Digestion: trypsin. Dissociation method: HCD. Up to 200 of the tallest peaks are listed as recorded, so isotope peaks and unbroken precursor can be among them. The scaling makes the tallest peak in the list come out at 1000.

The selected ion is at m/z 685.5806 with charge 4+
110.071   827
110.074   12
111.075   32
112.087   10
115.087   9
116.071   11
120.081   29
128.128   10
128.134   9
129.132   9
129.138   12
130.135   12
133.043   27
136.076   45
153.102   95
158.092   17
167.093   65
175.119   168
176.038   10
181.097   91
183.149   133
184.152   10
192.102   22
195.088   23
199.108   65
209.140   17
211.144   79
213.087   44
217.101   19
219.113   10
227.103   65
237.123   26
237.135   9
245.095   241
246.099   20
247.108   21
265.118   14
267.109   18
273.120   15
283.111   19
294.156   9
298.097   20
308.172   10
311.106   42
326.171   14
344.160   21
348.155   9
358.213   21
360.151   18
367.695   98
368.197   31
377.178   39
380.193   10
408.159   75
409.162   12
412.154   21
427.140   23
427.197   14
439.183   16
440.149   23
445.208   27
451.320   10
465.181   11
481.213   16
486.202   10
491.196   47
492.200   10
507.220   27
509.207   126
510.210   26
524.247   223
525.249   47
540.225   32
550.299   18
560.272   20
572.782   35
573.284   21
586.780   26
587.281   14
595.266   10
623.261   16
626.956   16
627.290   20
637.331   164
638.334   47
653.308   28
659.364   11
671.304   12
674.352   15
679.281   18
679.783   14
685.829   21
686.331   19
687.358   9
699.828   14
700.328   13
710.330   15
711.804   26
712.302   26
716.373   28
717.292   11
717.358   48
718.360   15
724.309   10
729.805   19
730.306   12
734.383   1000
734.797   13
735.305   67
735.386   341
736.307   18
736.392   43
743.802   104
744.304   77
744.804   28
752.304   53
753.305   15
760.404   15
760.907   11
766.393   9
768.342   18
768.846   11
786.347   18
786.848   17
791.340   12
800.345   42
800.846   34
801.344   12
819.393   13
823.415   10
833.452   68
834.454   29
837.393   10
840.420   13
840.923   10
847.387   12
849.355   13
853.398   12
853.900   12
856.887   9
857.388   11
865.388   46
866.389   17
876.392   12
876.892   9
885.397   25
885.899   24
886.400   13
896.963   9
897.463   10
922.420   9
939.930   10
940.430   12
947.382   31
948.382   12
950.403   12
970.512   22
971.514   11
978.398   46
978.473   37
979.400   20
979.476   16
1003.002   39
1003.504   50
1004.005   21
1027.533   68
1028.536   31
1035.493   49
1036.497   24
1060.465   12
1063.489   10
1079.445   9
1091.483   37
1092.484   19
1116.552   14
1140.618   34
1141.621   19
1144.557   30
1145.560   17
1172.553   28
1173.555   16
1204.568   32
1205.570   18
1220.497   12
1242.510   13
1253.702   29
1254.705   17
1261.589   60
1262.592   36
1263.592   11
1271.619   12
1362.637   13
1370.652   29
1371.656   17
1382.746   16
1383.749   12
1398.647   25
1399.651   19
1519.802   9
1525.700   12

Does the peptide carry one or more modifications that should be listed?
Yes - oxidation on M2 and carbamidomethylation on C10.

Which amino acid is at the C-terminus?
Arginine [R].

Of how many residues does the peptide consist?
23 residues.

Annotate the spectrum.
[(175.119, "y1"), (377.178, "y3"), (524.247, "y4"), (637.331, "y5"), (734.383, "y6"), (367.695, "y6++"), (833.452, "y7"), (970.512, "y8"), (1027.533, "y9"), (1140.618, "y10"), (1253.702, "y11"), (1382.746, "y12"), (1519.802, "y13"), (760.404, "y13++"), (840.420, "y14++"), (896.963, "y15++"), (1003.002, "y17++"), (245.095, "b2"), (408.159, "b3"), (509.207, "b4"), (735.305, "b6"), (947.382, "b8"), (1060.465, "b9"), (1220.497, "b10"), (679.281, "b11++"), (743.802, "b12++"), (800.345, "b13++"), (856.887, "b14++"), (885.397, "b15++"), (158.092, "y1-NH3"), (273.120, "y2-NH3"), (360.151, "y3-NH3"), (507.220, "y4-NH3"), (716.373, "y6-H2O"), (717.358, "y6-NH3"), (181.097, "b2-CH4SO"), (344.160, "b3-CH4SO"), (445.208, "b4-CH4SO"), (491.196, "b4-H2O"), (671.304, "b6-CH4SO"), (717.292, "b6-H2O"), (734.797, "b12-H2O++"), (791.340, "b13-H2O++"), (876.392, "b15-H2O++"), (217.101, "a2"), (481.213, "a4"), (167.093, "internal-GH-CO"), (183.149, "internal-PL-CO"), (195.088, "internal-GH"), (199.108, "internal-TP"), (209.140, "internal-HV-CO"), (211.144, "internal-PL"), (213.087, "internal-PD"), (227.103, "internal-PE"), (237.123, "internal-YT-CO"), (237.135, "internal-HV"), (247.108, "internal-YT-H2O"), (265.118, "internal-YT"), (267.109, "internal-HE"), (283.111, "internal-M(ox)Y-CO"), (294.156, "internal-GHV"), (298.097, "internal-C(cam)H"), (308.172, "internal-LGH"), (311.106, "internal-M(ox)Y"), (326.171, "internal-PDI"), (358.213, "internal-PLF"), (380.193, "internal-HEL"), (412.154, "internal-M(ox)YT"), (427.140, "internal-C(cam)HE"), (439.183, "internal-PEPD"), (486.202, "internal-PDIC(cam)"), (540.225, "internal-IC(cam)HE"), (560.272, "internal-PLFSD"), (623.261, "internal-PDIC(cam)H"), (712.302, "internal-PEPDIC(cam)"), (752.304, "internal-PDIC(cam)HE"), (110.071, "immonium H"), (112.087, "immonium R-NH3"), (120.081, "immonium F"), (133.043, "immonium C(cam)"), (136.076, "immonium Y"), (111.075, "immonium H M+1"), (184.152, "internal-PL-CO M+1"), (246.099, "b2 M+1"), (368.197, "y6++ M+1"), (409.162, "b3 M+1"), (492.200, "b4-H2O M+1"), (510.210, "b4 M+1"), (525.249, "y4 M+1"), (638.334, "y5 M+1"), (679.783, "b11++ M+1"), (718.360, "y6-NH3 M+1"), (735.386, "y6 M+1"), (736.307, "b6 M+1"), (736.392, "y6 M+2"), (744.304, "b12++ M+1"), (744.804, "b12++ M+2"), (753.305, "internal-PDIC(cam)HE M+1"), (760.907, "y13++ M+1"), (800.846, "b13++ M+1"), (801.344, "b13++ M+2"), (834.454, "y7 M+1"), (840.923, "y14++ M+1"), (857.388, "b14++ M+1"), (876.892, "b15-H2O++ M+1"), (885.899, "b15++ M+1"), (886.400, "b15++ M+2"), (897.463, "y15++ M+1"), (948.382, "b8 M+1"), (971.514, "y8 M+1"), (1003.504, "y17++ M+1"), (1004.005, "y17++ M+2"), (1028.536, "y9 M+1"), (1141.621, "y10 M+1"), (1254.705, "y11 M+1"), (1383.749, "y12 M+1")]

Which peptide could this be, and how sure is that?
PM(ox)YTPEPDIC(cam)HELLGHVPLFSDR
ID confidence: 85%
Not ruled out: P(ox)MYTPEPDIC(cam)HELLGHVPLFSDR 10%

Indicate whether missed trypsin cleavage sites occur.
The peptide contains none.

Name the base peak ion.
The ion y6 gives the peak at m/z 734.383; it corresponds to the last 6 residues (PLFSDR), charge 1+.

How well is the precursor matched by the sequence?
+3.7 ppm, based on a calculated m/z of 685.5781.